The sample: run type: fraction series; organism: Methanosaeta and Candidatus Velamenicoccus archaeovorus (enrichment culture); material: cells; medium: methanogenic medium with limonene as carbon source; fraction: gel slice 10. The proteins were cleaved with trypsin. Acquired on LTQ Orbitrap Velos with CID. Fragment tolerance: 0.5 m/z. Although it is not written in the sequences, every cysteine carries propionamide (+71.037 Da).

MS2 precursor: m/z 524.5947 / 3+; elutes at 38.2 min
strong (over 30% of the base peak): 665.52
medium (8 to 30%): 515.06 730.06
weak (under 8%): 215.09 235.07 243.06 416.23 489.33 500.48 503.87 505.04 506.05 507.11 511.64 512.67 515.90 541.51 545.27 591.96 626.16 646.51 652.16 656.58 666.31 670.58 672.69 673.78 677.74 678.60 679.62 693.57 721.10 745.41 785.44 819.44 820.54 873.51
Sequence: LEFTAHGASIEGPDK [99%]
Monoisotopic mass: 1570.7627 Da; Precursor mass error: -0.3 ppm; Bonds covered: 4 of 14; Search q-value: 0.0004; Neutral mass: 1570.762 Da; Residues whose order the peaks leave open: T4-E11, G12-K15
Annotated peaks: y4+ (416.23), y12++ (591.96), y13++ (665.52), y14++ (730.06), b2+ (243.06), a2+ (215.09)